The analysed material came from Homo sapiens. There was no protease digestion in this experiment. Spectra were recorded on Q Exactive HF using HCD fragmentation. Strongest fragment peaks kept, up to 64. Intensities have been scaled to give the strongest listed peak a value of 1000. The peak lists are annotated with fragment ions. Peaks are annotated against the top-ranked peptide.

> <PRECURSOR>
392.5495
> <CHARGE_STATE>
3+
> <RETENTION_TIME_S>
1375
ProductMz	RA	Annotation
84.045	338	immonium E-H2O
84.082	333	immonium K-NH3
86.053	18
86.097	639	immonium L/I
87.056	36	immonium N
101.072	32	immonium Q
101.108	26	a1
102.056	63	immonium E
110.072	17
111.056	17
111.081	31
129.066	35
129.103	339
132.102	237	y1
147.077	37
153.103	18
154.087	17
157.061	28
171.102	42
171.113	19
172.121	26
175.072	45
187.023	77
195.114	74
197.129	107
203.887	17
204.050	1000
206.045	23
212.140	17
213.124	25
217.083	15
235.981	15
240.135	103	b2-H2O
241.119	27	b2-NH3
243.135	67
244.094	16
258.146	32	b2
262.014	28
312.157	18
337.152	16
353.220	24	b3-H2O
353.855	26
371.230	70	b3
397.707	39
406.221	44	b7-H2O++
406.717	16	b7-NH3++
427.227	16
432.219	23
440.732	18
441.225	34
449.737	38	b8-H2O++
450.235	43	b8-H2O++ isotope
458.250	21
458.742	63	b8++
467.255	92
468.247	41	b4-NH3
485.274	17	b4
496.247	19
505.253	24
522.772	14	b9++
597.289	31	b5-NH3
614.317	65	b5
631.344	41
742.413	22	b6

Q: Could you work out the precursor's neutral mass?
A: The calculation (m/z − 1.00728) × 3 returns 1174.627 Da.

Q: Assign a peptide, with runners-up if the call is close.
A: KEINEKSSQL
How sure: 0.99

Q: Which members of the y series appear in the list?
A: y1.